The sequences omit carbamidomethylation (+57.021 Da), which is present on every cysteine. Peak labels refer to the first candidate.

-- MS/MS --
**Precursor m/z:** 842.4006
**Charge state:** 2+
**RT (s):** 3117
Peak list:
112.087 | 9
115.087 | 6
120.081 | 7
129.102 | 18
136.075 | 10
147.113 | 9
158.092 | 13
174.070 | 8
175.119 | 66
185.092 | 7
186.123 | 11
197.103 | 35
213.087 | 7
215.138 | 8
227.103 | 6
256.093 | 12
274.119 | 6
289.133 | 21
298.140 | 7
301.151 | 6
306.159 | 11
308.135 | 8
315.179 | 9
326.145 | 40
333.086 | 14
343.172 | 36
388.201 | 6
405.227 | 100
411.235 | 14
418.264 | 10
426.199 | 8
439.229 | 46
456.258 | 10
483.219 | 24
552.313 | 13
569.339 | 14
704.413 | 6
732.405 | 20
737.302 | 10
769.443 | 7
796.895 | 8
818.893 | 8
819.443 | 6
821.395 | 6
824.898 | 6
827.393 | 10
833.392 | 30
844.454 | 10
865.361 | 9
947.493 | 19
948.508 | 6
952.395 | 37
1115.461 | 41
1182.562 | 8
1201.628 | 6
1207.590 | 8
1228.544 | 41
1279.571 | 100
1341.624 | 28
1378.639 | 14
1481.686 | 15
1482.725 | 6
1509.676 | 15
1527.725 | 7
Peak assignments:
imm R-NH3 112.087
imm Y 136.075
y_1-NH3+ 158.092
y_1+ 175.119
GK internal 186.123
y_2-NH3+ 289.133
y_2+ 306.159
CGD internal 333.086
y_3-NH3+ 388.201
y_3+ 405.227
b_5-NH3+ 552.313
b_5+ 569.339
b_6+ 732.405
y_6+ 737.302
precursor-H2O++ 833.392
y_7+ 865.361
b_8+ 947.493
y_8+ 952.395
y_9+ 1115.461
y_10+ 1228.544
b_11+ 1279.571
y_11+ 1341.624
b_12+ 1378.639
b_13+ 1509.676
Leading candidate: (+42.01)-DGKILYSQCGDVMR (probable, 90%)
PTMs: acetylation on the N-terminus | Precursor mass error: +6.5 ppm | Share of listed intensity explained: 58% | Bond coverage: 9 of 13 | Observed mass: 1682.787 Da | Residues the ladder does not order: D1-K3, C9-D11

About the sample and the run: The biological material was derived from Homo sapiens. Experimental condition: clinical group: histologically normal; time: adult; material: CD8+ T cells; extract: SDS-PAGE gel protein fractionation; method: gel fractionation, LTQ Orbitrap Elite; fraction: 23. Fragmentation type: HCD.